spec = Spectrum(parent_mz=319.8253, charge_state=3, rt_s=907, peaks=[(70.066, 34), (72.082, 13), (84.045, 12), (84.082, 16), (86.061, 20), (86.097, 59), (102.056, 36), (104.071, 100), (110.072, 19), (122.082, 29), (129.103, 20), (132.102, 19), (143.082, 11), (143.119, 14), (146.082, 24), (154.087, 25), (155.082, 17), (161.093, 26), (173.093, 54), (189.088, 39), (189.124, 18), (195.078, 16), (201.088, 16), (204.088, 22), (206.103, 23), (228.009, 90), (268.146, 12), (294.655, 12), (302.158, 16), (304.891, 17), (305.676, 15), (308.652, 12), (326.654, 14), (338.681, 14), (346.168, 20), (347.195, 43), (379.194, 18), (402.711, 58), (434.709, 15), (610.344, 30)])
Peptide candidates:
- AEM[Oxidation]GARHGL: very strong, 99%
Modifications: oxidation on M3; Elemental formula: C38H64N14O13S; Calculated monoisotopic mass: 956.4498 Da; Intensity explained: 33%; Bond coverage: 4 of 8; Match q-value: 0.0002; Protein: Valine--tRNA ligase, mitochondrial (VARS2, Q5ST30); Species: Homo sapiens
Fragment ions:
  86.097 immonium L/I
  173.093 a2
  347.195 y7-64^2
  102.056 immonium E
  610.344 y6
  132.102 y1
  110.072 immonium H
  189.124 y2
  379.194 y7^2
  201.088 b2
  434.709 y8-18^2
  305.676 y6^2
  84.045 immonium E-18

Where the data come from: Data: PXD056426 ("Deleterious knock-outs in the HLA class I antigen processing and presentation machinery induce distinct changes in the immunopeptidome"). Origin (species): Homo sapiens. The peptides were not produced by a protease digestion step. Fragmentation: HCD; instrument: Q Exactive HF.